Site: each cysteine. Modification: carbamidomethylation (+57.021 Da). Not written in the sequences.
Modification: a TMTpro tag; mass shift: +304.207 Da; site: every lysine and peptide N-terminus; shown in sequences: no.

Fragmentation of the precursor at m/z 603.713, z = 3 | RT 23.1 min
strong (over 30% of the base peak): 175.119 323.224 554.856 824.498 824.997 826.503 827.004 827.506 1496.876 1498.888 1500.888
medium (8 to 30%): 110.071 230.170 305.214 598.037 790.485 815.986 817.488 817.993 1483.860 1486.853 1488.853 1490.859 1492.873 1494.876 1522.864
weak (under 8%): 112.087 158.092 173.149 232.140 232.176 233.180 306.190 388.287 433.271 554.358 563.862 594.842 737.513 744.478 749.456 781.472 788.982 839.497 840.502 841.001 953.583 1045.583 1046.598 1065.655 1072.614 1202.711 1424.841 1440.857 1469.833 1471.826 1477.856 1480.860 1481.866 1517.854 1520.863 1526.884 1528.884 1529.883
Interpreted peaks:
175.119,y1
305.214,cleaved tag
598.037,p-NH3^3
110.071,immonium H
744.478,y3
112.087,immonium R-NH3
737.513,b1
158.092,y1-NH3
1072.614,y6
1065.655,b4
1202.711,b5
Likeliest peptide: KAQEHKR (strong)
Mods: only the fixed ones | Formula: C61[13C]21H140N18[15N]6O20 | Share of listed intensity explained: 13% | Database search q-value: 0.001 | Protein match: Transgelin (TAGLN, Q01995) | Location: 155-161 | Species: Homo sapiens | Order not shown by the fragments: A2-E4

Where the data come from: The sample derives from Homo sapiens. Cleavage enzyme: trypsin. Measured on Orbitrap Exploris 480 (HCD).